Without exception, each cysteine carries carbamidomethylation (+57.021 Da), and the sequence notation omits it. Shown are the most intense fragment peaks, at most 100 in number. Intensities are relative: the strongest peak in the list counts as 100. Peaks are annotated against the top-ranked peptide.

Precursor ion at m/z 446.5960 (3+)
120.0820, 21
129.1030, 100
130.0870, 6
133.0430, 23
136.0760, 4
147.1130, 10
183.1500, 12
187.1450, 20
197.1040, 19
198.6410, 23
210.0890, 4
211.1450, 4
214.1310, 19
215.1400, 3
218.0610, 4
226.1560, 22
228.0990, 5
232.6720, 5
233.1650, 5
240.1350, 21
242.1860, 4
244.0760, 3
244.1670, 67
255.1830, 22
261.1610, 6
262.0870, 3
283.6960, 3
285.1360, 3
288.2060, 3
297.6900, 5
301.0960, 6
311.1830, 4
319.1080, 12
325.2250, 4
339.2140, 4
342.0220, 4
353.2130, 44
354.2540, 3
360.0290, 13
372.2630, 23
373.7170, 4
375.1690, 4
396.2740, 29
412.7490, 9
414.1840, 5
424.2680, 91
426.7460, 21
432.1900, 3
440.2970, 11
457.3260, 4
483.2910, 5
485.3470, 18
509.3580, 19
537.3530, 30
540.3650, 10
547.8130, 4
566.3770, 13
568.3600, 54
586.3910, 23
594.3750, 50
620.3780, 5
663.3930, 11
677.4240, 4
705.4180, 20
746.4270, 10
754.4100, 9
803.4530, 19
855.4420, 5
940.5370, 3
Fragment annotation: 244.1670 [y2], 440.2970 [b4], 568.3600 [b5], 705.4180 [b6], 353.2130 [b6²⁺], 426.7460 [b7²⁺], 483.2910 [b8²⁺], 547.8130 [b9²⁺], 226.1560 [y2-H2O], 540.3650 [a5], 677.4240 [a6], 120.0820 [Imm-F]
First choice: RIVAQHFLEKP
Confidence: 98%
Elemental formula: C62H100N18O15; Calculated mass: 1336.7616 Da; Precursor error: +3.4 ppm; Matched intensity: 27%; Order not fixed by the main ion series: R1-A4, K10-P11

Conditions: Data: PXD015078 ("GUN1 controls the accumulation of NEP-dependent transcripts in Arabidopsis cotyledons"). Biological source: Arabidopsis thaliana. Protease used: trypsin. The instrument in this experiment was Q Exactive.